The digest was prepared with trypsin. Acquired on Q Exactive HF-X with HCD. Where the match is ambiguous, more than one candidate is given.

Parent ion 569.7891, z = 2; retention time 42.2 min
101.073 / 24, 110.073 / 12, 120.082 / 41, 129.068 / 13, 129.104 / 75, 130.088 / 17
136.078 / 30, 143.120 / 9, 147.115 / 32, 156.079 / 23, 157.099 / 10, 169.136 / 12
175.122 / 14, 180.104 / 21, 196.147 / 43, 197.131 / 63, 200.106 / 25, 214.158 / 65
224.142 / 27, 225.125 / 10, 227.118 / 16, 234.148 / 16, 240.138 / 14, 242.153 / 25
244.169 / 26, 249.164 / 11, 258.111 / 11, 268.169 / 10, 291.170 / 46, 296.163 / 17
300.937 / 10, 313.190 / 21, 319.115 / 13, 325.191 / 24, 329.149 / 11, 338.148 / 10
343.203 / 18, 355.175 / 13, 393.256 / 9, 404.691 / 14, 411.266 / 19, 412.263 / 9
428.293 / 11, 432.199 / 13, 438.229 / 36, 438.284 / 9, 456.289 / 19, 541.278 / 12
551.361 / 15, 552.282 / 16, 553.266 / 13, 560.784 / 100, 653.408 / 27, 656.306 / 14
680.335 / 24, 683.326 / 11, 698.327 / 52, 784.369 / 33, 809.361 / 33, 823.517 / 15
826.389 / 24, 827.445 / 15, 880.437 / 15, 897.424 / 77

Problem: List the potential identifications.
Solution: QLAQEMFGSK [99%]

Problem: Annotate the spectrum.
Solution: 560.784 is precursor-H2O^2, 897.424 is y8, 129.104 is y1-H2O, 214.158 is a2, 698.327 is y6, 291.170 is y3, 120.082 is immonium F, 809.361 is y7-NH3, 147.115 is y1, 224.142 is b2-H2O, 242.153 is b2, 200.106 is int AQ, 826.389 is y7, 101.073 is a1, 313.190 is b3, 296.163 is b3-NH3, 130.088 is y1-NH3, 234.148 is y2, 552.282 is b5-H2O, 404.691 is y7-H2O^2, 553.266 is b5-NH3, 329.149 is int AQE, 258.111 is int QE, 683.326 is b6-H2O, 225.125 is b2-NH3

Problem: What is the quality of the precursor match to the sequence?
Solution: The m/z calculates to 569.7817, so the error is +13.0 ppm.

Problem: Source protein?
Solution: ATP-dependent Clp protease ATP-binding subunit (KII88_03160, A0AB35FY37, Leuconostoc gelidum), residues 441 to 450 (shared; other genes: 1).